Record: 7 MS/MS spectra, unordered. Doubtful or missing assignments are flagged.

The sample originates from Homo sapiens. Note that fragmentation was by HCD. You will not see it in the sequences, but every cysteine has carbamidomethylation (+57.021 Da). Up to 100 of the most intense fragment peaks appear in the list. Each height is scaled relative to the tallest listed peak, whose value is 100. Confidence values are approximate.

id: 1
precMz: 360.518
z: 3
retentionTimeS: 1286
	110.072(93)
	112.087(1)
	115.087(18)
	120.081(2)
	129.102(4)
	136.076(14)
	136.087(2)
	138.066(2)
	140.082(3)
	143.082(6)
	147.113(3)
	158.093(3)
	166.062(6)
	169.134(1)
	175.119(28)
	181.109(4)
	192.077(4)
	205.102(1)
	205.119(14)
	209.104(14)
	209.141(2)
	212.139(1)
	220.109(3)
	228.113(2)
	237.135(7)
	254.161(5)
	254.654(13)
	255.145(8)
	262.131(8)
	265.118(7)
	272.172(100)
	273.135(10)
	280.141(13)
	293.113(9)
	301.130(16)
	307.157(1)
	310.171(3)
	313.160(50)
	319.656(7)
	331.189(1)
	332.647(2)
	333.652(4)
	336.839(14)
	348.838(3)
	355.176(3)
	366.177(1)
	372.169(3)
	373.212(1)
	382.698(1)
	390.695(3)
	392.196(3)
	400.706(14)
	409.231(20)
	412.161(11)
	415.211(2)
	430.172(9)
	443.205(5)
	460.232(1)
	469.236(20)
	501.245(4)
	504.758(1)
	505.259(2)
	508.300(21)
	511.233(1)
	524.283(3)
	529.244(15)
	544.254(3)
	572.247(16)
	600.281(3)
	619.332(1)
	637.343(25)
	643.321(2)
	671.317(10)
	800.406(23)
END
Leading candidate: AAHYEVHPR (prob. 99%)
Fragment annotation:
  272.172 y2
  110.072 immonium H
  313.160 y7+++
  175.119 y1
  637.343 y5
  800.406 y6
  508.300 y4
  469.236 y7++
  409.231 y3
  115.087 a2
  301.130 internal HY
  572.247 b5
  529.244 internal HYEV
  400.706 y6++
  209.104 internal AH
  136.076 immonium Y
  205.119 y3++
  336.839 y8+++
  280.141 b3
  254.654 y4++
  412.161 internal HYE-H2O
  273.135 internal HY-CO
  671.317 b6
  430.172 internal HYE
  293.113 internal YE
  255.145 y2-NH3
  262.131 b3-H2O
  265.118 internal YE-CO
  237.135 internal VH
  143.082 b2
  443.205 b4
  254.161 y2-H2O
  181.109 internal AH-CO
  310.171 y5-H2O++
  372.169 internal AHY
  158.093 y1-NH3
  544.254 a5
  209.141 internal VH-CO
  415.211 a4
  643.321 a6
  619.332 y5-H2O
  112.087 immonium R-NH3
  460.232 y7-H2O++
  504.758 y8++
  366.177 internal EVH

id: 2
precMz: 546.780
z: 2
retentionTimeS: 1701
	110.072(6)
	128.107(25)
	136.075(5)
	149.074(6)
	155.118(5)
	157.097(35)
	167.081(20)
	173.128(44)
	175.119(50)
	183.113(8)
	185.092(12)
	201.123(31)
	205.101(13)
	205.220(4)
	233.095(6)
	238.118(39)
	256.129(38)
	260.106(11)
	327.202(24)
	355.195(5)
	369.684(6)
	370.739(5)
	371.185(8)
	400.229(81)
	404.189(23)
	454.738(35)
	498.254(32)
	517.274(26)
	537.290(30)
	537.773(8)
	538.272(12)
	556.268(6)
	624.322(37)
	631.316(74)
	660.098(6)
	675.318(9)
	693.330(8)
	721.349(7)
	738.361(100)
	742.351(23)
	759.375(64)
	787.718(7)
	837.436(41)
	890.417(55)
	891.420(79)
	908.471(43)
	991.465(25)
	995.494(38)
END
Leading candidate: PSAVNSHPQR (prob. 99%)
Fragment annotation:
  738.361 y6
  400.229 y3
  175.119 y1
  908.471 y8
  837.436 y7
  238.118 b3-H2O
  256.129 b3
  995.494 y9
  624.322 y5
  157.097 a2
  454.738 y8++
  498.254 y9++
  537.290 y4
  327.202 a4
  167.081 b2-H2O
  185.092 b2
  538.272 precursor-NH3++
  675.318 b7-H2O
  537.773 precursor-H2O++
  693.330 b7
  721.349 y6-NH3
  556.268 b6
  369.684 y6++
  110.072 immonium H
  355.195 b4

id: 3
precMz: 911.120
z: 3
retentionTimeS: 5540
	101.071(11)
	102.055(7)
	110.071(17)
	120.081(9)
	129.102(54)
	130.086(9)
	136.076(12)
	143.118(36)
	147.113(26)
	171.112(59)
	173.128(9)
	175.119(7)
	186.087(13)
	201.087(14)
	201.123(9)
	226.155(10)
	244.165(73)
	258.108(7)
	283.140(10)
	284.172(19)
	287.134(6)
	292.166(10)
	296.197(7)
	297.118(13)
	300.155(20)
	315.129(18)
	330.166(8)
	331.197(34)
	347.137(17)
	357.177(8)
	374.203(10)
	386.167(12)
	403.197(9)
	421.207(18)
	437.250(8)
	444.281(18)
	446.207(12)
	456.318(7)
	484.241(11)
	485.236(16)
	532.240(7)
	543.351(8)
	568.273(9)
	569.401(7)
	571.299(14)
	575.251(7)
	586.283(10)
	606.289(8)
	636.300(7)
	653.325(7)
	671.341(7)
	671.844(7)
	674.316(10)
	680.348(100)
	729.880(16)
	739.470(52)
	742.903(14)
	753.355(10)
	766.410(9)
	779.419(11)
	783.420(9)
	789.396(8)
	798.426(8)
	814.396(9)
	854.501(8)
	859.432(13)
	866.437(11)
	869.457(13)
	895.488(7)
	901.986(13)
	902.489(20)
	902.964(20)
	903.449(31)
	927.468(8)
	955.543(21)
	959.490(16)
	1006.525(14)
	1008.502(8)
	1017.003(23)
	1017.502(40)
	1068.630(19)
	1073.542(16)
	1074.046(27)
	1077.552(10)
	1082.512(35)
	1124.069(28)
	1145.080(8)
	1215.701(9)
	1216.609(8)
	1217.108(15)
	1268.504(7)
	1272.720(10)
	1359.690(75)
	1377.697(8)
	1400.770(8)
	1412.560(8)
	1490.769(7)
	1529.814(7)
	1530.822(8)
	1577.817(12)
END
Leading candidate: VAEGQTLDLSCVVAGQAHAQVTWYK (prob. 99%)
Fragment annotation:
  680.348 y12++
  1359.690 y12
  171.112 b2
  129.102 y1-H2O
  1017.502 y18++ M+1
  143.118 a2
  1124.069 y20++
  1074.046 y19++ M+1
  147.113 y1
  1017.003 y18++
  300.155 b3
  315.129 internal EGQ
  110.071 immonium H
  347.137 internal SCV
  729.880 y13++
  485.236 b5
  959.490 y17++
  1073.542 y19++
  1217.108 y22++ M+1
  859.432 y15++
  297.118 internal EGQ-H2O
  446.207 internal SCVV
  386.167 internal AEGQ
  136.076 immonium Y
  101.071 immonium Q
  779.419 y14++
  292.166 y2-H2O
  586.283 b6
  814.396 b8
  130.086 y1-NH3
  568.273 b6-H2O
  330.166 internal TLD
  357.177 b4
  1008.502 y18-NH3++
  1216.609 y22++
  927.468 b9
  671.844 y12-H2O++ M+1
  258.108 internal AEG
  671.341 y12-H2O++
  102.055 immonium E
  287.134 internal GQT

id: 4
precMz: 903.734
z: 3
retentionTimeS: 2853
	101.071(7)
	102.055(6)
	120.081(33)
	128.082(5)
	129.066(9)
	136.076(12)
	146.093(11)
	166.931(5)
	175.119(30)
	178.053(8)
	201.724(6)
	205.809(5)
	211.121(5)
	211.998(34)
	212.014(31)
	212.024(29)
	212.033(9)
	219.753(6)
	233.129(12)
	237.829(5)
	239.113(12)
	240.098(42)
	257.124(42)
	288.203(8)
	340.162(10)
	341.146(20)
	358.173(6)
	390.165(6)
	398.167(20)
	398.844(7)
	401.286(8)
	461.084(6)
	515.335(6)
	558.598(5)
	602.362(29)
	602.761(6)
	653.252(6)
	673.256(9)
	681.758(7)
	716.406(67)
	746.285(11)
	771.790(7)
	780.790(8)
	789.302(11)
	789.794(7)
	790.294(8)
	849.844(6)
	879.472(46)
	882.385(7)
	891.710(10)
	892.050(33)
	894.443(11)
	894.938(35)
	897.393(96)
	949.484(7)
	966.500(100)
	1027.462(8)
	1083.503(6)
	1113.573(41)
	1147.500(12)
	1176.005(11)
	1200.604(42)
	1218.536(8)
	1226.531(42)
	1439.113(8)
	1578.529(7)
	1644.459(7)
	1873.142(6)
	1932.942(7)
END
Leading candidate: [+42.0106]-GEKPYECKECGESFSYNSNLIR (prob. 85%)
Fragment annotation:
  966.500 y8
  716.406 y6
  879.472 y7
  1200.604 y10
  1113.573 y9
  120.081 immonium F
  175.119 y1
  602.362 y5
  136.076 immonium Y
  288.203 y2
  401.286 y3
  949.484 y8-NH3
  515.335 y4
  102.055 immonium E
  390.165 internal PYE

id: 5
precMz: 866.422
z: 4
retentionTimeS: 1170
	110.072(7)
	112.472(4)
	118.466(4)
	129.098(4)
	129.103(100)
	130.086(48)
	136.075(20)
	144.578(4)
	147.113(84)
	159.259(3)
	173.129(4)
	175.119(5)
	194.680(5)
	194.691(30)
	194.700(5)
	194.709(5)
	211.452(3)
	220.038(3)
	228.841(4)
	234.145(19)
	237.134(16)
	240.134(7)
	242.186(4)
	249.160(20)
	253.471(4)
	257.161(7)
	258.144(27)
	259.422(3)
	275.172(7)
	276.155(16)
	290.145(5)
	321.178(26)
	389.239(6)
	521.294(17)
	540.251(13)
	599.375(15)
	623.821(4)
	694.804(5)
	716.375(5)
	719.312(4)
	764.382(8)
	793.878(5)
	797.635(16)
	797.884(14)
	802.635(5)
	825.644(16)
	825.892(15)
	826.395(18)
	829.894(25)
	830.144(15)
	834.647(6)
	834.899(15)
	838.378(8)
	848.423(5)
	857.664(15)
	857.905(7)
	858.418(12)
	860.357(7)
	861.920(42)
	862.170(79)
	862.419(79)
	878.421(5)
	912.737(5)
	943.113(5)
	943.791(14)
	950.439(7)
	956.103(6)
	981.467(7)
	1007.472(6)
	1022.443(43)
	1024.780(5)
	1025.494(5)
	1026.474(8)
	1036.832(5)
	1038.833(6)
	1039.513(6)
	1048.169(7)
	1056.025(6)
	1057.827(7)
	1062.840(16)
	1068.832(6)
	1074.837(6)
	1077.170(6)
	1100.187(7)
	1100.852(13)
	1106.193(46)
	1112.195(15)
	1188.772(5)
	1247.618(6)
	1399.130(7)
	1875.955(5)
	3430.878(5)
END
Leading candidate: KFIMEERTRMRMMKACLQ[+0.9840]VRYDDYYK (prob. 45%); or KFIMEERTRMRMMKACLQVRYDDYYK isolated at M+1 (prob. 15%)
A deamidated peptide is hard to tell from a heavier isotope of the unmodified one.
Fragment annotation for the first candidate:
  129.103 y1-H2O
  147.113 y1
  862.419 b13-NH3++
  862.170 precursor-NH3++++
  130.086 y1-NH3
  1106.193 b25+++
  1022.443 y7
  861.920 y13++
  136.075 immonium Y
  797.635 y24++++
  1112.195 y25+++
  797.884 y24++++ M+1
  1399.130 y21-NH3++
  1025.494 y23+++

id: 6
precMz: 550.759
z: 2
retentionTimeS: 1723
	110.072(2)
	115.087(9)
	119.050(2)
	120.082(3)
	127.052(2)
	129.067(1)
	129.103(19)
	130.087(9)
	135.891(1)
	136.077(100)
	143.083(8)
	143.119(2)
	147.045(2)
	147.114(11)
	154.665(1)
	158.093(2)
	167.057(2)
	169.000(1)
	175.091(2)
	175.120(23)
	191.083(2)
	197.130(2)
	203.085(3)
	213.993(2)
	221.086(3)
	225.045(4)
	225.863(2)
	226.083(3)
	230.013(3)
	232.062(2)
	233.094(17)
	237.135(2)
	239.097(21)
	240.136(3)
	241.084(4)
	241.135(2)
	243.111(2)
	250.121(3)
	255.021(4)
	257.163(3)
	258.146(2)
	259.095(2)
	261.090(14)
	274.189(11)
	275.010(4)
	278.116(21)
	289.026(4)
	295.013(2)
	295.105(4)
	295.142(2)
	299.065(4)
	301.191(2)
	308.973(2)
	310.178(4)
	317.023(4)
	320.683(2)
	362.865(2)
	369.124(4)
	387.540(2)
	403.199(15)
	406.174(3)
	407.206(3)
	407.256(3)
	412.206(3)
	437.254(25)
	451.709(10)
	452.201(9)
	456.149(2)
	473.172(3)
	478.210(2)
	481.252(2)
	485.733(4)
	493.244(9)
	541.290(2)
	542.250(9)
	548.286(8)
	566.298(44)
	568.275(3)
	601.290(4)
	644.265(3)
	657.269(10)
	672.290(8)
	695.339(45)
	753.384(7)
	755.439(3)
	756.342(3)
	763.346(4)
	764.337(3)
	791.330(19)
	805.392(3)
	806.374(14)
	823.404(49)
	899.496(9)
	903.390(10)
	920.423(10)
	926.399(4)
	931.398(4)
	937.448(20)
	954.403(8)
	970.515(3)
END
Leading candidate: YNQEEYVR (prob. 99%)
Fragment annotation:
  136.077 immonium Y
  823.404 y6
  695.339 y5
  566.298 y4
  437.254 y3
  175.120 y1
  278.116 b2
  937.448 y7
  403.199 y6-H2O++
  261.090 b2-NH3
  806.374 y6-NH3
  274.189 y2
  920.423 y7-NH3
  542.250 precursor-NH3++
  548.286 y4-H2O
  241.084 internal EE-H2O
  926.399 b7
  412.206 y6++
  805.392 y6-H2O
  257.163 y2-NH3
  406.174 b3
  250.121 a2
  158.093 y1-NH3
  243.111 internal NQ
  259.095 internal EE

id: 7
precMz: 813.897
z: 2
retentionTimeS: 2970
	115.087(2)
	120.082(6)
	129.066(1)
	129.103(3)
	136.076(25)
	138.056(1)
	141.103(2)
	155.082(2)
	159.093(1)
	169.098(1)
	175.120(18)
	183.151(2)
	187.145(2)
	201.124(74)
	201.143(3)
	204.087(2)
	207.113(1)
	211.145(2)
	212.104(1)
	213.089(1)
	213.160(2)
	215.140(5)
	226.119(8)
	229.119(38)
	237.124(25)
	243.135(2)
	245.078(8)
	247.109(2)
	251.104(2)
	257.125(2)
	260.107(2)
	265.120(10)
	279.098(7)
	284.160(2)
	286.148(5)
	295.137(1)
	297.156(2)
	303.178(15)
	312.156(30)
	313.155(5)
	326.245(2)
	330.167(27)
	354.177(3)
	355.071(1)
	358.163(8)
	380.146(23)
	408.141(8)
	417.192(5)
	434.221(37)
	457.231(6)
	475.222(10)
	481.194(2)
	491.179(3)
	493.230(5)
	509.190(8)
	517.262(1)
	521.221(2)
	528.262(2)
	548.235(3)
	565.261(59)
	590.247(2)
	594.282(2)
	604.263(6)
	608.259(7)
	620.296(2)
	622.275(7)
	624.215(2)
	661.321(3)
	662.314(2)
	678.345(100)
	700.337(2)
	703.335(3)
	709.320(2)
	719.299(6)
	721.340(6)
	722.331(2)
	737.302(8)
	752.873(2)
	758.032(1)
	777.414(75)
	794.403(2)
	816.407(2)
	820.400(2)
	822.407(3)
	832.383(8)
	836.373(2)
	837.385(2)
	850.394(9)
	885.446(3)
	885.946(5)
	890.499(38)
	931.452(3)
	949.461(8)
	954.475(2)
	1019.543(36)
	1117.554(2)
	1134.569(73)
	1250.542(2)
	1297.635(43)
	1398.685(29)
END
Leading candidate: DITYDELVLMMQR (prob. 99%)
Fragment annotation:
  678.345 y5
  777.414 y6
  201.124 a2
  1134.569 y9
  565.261 y4
  1297.635 y10
  229.119 b2
  890.499 y7
  434.221 y3
  1019.543 y8
  312.156 b3-H2O
  1398.685 y11
  330.167 b3
  136.076 immonium Y
  237.124 internal TY-CO
  380.146 internal TYD
  175.120 y1
  303.178 y2
  475.222 b4-H2O
  265.120 internal TY
  850.394 b7
  509.190 internal TYDE
  358.163 internal DEL
  408.141 internal YDE
  737.302 b6
  245.078 internal DE
  949.461 b8
  832.383 b7-H2O
  608.259 b5
  279.098 internal YD
  457.231 internal DELV
  719.299 b6-H2O
  417.192 y3-NH3
  215.140 internal IT
  493.230 b4
  661.321 y5-NH3
  548.235 y4-NH3
  931.452 b8-H2O
  590.247 b5-H2O
  247.109 internal TY-H2O
  213.160 internal LV
  251.104 internal YD-CO
  326.245 internal LVL
  243.135 internal EL
  187.145 internal IT-CO
  260.107 internal MQ